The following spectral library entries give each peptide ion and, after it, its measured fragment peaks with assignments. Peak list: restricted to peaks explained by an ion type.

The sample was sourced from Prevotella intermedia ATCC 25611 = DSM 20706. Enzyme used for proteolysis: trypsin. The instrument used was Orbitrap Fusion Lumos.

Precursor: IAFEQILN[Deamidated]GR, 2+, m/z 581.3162
86.096 ... 65 (imm. L/I), 120.080 ... 61 (imm. F)
157.133 ... 31 (a2), 175.118 ... 38 (y1)
185.128 ... 69 (b2), 232.140 ... 58 (y2)
249.123 ... 35 (internal FE-CO), 277.118 ... 28 (internal FE)
347.166 ... 32 (y3), 405.177 ... 20 (internal FEQ)
460.251 ... 48 (y4), 573.336 ... 50 (y5)
684.367 ... 14 (b6-H2O), 701.393 ... 60 (y6)
812.427 ... 14 (y7-H2O), 830.437 ... 74 (y7)
977.504 ... 100 (y8), 1048.542 ... 61 (y9)
Est. probability: 0.99

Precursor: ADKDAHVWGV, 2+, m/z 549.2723
84.080 ... 9 (imm. K-NH3), 110.071 ... 9 (imm. H)
118.086 ... 10 (y1), 159.076 ... 11 (a2)
159.092 ... 100 (imm. W), 175.108 ... 25 (y2)
187.071 ... 13 (b2), 237.135 ... 8 (internal HV)
244.108 ... 21 (internal WG), 244.129 ... 8 (internal DK)
258.160 ... 7 (internal VW-CO), 286.155 ... 15 (internal VW)
308.172 ... 8 (internal AHV), 319.648 ... 25 (b6++)
324.130 ... 15 (internal DAH), 361.187 ... 41 (y3)
369.184 ... 20 (b7++), 412.183 ... 6 (b4-H2O)
423.199 ... 21 (internal DAHV), 430.193 ... 12 (b4)
452.225 ... 7 (internal KDAH), 456.241 ... 16 (y8++)
462.222 ... 21 (b8++), 490.733 ... 29 (b9++)
501.230 ... 8 (b5), 513.753 ... 10 (y9++)
597.314 ... 9 (y5), 610.292 ... 17 (a6)
620.279 ... 6 (b6-H2O), 638.289 ... 57 (b6)
709.363 ... 29 (a7), 719.347 ... 10 (b7-H2O)
737.358 ... 100 (b7), 783.377 ... 11 (y7)
911.471 ... 9 (y8), 923.436 ... 9 (b8)
Est. probability: 0.99

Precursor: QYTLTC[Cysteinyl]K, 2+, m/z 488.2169
84.044 ... 8 (imm. Q-NH3), 84.080 ... 15 (imm. K-NH3)
86.096 ... 32 (imm. L/I), 101.071 ... 13 (a1)
129.102 ... 35 (y1-H2O), 130.086 ... 17 (y1-NH3)
136.075 ... 28 (imm. Y), 147.113 ... 38 (y1)
187.144 ... 20 (internal TL-CO), 215.139 ... 13 (internal TL)
264.134 ... 31 (a2), 274.118 ... 21 (b2-H2O)
275.103 ... 13 (b2-NH3), 292.129 ... 8 (b2)
324.068 ... 13 (internal TC[Cysteinyl]), 333.651 ... 5 (y5-H2O++)
351.116 ... 8 (y2-H2O), 369.126 ... 56 (y2)
375.166 ... 13 (b3-H2O), 376.150 ... 21 (b3-NH3)
452.163 ... 4 (y3-H2O), 470.173 ... 99 (y3)
479.212 ... 100 (precursor-H2O++), 565.247 ... 6 (y4-H2O)
583.257 ... 46 (y4), 590.283 ... 3 (b5-NH3)
666.295 ... 7 (y5-H2O), 684.305 ... 72 (y5)
847.366 ... 12 (y6)
Est. probability: 0.90